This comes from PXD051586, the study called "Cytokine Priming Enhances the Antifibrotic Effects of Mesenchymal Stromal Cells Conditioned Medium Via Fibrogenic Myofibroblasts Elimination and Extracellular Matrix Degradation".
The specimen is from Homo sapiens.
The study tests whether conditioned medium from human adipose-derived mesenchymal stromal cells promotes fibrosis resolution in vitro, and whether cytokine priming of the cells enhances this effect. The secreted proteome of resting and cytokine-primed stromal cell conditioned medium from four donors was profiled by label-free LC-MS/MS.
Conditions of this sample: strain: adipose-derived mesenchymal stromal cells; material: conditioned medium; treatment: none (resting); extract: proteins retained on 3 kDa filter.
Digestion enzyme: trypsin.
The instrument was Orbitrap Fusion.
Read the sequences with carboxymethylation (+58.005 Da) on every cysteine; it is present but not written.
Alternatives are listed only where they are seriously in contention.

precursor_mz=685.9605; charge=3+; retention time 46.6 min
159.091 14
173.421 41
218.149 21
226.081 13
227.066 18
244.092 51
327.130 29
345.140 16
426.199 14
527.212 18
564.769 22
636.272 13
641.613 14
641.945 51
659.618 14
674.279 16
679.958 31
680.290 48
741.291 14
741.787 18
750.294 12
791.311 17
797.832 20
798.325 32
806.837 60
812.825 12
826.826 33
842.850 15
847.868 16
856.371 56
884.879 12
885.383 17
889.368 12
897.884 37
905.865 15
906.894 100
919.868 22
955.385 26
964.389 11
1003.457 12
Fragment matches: 218.149 [y2 +AK]; 1003.457 [y9]; 750.294 [y13(2+)]; 806.837 [y14(2+) +I]; 856.371 [y15(2+) +V]; 906.894 [y16(2+) +T]; 244.092 [b2 +DQ]; 345.140 [b3 +T]; 741.291 [y13-H2O(2+)]; 741.787 [y13-NH3(2+)]; 797.832 [y14-H2O(2+)]; 798.325 [y14-NH3(2+)]; 897.884 [y16-H2O(2+)]; 226.081 [b2-H2O]; 227.066 [b2-NH3]; 327.130 [b3-H2O]; 426.199 [b4-H2O]; 679.958 [prec-H2O(3+)]; 680.290 [prec-NH3(3+)]; 159.091 [immonium W]
Top hit: DQTVIQNTDGNNNEAWAK, carrying a calcium ion in place of two protons (+37.947 Da) at an undetermined site
Confidence: 40%